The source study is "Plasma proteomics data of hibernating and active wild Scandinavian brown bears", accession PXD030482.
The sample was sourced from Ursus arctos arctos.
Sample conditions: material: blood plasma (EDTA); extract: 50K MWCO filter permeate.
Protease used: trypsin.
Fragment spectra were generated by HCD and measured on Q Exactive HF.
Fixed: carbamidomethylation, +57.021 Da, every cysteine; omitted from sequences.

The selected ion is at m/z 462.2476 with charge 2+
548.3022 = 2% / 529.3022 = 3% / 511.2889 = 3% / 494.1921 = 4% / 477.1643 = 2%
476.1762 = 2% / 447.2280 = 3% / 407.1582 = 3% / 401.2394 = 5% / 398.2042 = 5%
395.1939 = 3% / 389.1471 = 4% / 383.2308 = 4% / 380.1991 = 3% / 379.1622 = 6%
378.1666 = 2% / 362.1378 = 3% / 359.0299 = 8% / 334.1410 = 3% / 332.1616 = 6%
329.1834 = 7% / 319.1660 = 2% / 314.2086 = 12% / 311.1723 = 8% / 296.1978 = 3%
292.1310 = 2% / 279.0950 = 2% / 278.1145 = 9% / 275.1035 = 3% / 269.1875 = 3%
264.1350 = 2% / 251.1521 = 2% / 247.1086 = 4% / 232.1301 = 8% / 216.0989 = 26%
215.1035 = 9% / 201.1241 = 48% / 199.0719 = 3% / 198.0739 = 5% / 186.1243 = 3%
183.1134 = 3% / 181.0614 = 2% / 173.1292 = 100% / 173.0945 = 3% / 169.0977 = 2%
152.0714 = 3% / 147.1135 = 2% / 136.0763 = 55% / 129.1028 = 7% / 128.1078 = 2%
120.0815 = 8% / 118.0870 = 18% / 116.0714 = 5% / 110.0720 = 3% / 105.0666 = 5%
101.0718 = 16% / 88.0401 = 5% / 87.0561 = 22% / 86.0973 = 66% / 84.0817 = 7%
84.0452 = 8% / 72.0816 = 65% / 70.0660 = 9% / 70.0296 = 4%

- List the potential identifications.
  SLISQYNV
Estimated probability: 99%

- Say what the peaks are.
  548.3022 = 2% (none) / 529.3022 = 3% (b5) / 511.2889 = 3% (b5-H2O) / 494.1921 = 4% (none) / 477.1643 = 2% (none)
476.1762 = 2% (none) / 447.2280 = 3% (none) / 407.1582 = 3% (none) / 401.2394 = 5% (b4) / 398.2042 = 5% (none)
395.1939 = 3% (y3) / 389.1471 = 4% (none) / 383.2308 = 4% (b4-H2O) / 380.1991 = 3% (none) / 379.1622 = 6% (internal-SQY)
378.1666 = 2% (y3-NH3) / 362.1378 = 3% (none) / 359.0299 = 8% (none) / 334.1410 = 3% (none) / 332.1616 = 6% (none)
329.1834 = 7% (internal-ISQ) / 319.1660 = 2% (none) / 314.2086 = 12% (b3) / 311.1723 = 8% (internal-ISQ-H2O) / 296.1978 = 3% (b3-H2O)
292.1310 = 2% (internal-QY) / 279.0950 = 2% (none) / 278.1145 = 9% (internal-YN) / 275.1035 = 3% (none) / 269.1875 = 3% (none)
264.1350 = 2% (internal-QY-CO) / 251.1521 = 2% (none) / 247.1086 = 4% (none) / 232.1301 = 8% (y2) / 216.0989 = 26% (internal-SQ)
215.1035 = 9% (y2-NH3) / 201.1241 = 48% (b2) / 199.0719 = 3% (none) / 198.0739 = 5% (none) / 186.1243 = 3% (none)
183.1134 = 3% (b2-H2O) / 181.0614 = 2% (none) / 173.1292 = 100% (a2) / 173.0945 = 3% (none) / 169.0977 = 2% (none)
152.0714 = 3% (none) / 147.1135 = 2% (none) / 136.0763 = 55% (immonium Y) / 129.1028 = 7% (none) / 128.1078 = 2% (none)
120.0815 = 8% (none) / 118.0870 = 18% (y1) / 116.0714 = 5% (none) / 110.0720 = 3% (none) / 105.0666 = 5% (none)
101.0718 = 16% (immonium Q) / 88.0401 = 5% (none) / 87.0561 = 22% (immonium N) / 86.0973 = 66% (immonium L/I) / 84.0817 = 7% (none)
84.0452 = 8% (immonium Q-NH3) / 72.0816 = 65% (immonium V) / 70.0660 = 9% (none) / 70.0296 = 4% (none)

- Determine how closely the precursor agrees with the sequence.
  Taking 462.2453 as the calculated m/z, the error equals +5.0 ppm.

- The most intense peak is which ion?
  mz=173.1292; ion=a2; description=the first 2 residues (SL), charge 1+, minus CO

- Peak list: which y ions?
  y1, y2 and y3.